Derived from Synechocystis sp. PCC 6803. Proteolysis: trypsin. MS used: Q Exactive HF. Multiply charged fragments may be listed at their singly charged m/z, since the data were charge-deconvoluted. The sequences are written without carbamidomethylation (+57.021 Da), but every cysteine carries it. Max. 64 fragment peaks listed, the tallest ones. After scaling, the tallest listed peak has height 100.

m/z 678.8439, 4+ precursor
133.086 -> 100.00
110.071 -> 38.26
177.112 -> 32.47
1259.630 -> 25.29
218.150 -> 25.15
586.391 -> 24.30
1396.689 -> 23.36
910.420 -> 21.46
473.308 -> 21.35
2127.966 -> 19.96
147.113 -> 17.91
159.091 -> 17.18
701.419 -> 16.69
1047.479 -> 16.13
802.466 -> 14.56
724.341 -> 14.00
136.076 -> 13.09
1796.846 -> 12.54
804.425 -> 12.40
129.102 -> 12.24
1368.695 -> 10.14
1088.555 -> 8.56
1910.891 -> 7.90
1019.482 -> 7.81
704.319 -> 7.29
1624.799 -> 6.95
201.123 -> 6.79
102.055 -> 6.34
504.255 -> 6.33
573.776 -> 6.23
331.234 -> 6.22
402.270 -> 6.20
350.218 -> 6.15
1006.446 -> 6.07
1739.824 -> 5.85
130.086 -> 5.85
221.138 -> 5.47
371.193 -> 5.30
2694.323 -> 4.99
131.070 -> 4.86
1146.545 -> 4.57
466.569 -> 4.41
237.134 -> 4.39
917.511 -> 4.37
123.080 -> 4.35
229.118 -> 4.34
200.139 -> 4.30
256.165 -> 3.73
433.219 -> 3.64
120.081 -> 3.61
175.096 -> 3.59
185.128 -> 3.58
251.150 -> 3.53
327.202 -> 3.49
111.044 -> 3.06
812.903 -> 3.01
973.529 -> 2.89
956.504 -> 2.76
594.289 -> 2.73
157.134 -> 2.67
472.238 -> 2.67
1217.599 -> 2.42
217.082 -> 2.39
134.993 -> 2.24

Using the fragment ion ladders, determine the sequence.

Precursor: m/z 678.8439; charge: 4+; neutral mass: 2711.346 Da.

The y-ion series, read from the C-terminus, with a start of 19.018 (water plus a proton):
y1 147.113: +128.095 = K
y2 218.150: +71.037 = A
y3 331.234: +113.084 = L/I
y4 402.270: +71.036 = A
y5 473.308: +71.038 = A
y6 586.391: +113.083 = L/I
y7 701.419: +115.028 = D
y8 802.466: +101.047 = T
y10 973.529: +171.063 = a gap that may be G + N (this step gives no order)
y11 1088.555: +115.026 = D
y12 1217.599: +129.044 = E
MH+ minus the last y ion: 1494.75 = a stretch of undetermined residues

Start at 1.007 (a proton) and follow the b series from the N-terminus:
b(n) 433.219: +432.212 = a stretch of undetermined residues
b(n) 504.255: +71.036 = A
b(n) 724.341: +220.086 = a gap that may be G + Y (this step gives no order)
b(n) 910.420: +186.079 = W
b(n) 1047.479: +137.059 = H
b(n) 1146.545: +99.066 = V
b(n) 1259.630: +113.085 = L/I
b(n) 1396.689: +137.059 = H
b(n) 1624.799: +228.110 = a gap that may be D + L/I, or E + V, or M + P (this step gives no order)
b(n) 1739.824: +115.025 = D
b(n) 1796.846: +57.022 = G
b(n) 1910.891: +114.045 = N

Between the cleavages of b 1396.689 and y 1217.599, by the precursor mass: 99.07 = V

What the steps support is <432.212>A<220.086>WHVLHVEDGNTDLAALAK; they leave the rest open. Read L as L or I.

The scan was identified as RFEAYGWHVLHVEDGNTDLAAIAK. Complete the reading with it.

432.212 = RFE (calculated 432.212)
220.086 = YG (calculated 220.085)
Whole peptide: calculated 2711.346 Da, measured 2711.346.

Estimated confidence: 99%
Peak labels: [(110.071, "imm. H"), (1259.630, "b(10)"), (218.150, "y(2)"), (586.391, "y(6)"), (1396.689, "b(11)"), (910.420, "b(7)"), (473.308, "y(5)"), (147.113, "y(1)"), (159.091, "imm. W"), (701.419, "y(7)"), (1047.479, "b(8)"), (802.466, "y(8)"), (724.341, "b(6)"), (136.076, "imm. Y"), (1796.846, "b(15)"), (129.102, "y(1)-H2O"), (1368.695, "a(11)"), (1088.555, "y(11)"), (1910.891, "b(16)"), (1019.482, "a(8)"), (1624.799, "b(13)"), (201.123, "y(2)-NH3"), (102.055, "imm. E"), (504.255, "b(4)"), (573.776, "b(9) 2+"), (331.234, "y(3)"), (402.270, "y(4)"), (350.218, "HVL internal"), (1739.824, "b(14)"), (130.086, "y(1)-NH3"), (371.193, "DLAA internal"), (1146.545, "b(9)"), (237.134, "HV internal"), (229.118, "VE internal"), (200.139, "y(2)-H2O"), (256.165, "LAA internal"), (433.219, "b(3)"), (120.081, "imm. F"), (185.128, "LA internal"), (251.150, "LH internal"), (327.202, "AAIA internal"), (812.903, "b(13) 2+"), (973.529, "y(10)"), (956.504, "y(10)-NH3"), (157.134, "LA-CO internal"), (1217.599, "y(12)"), (217.082, "TD internal")]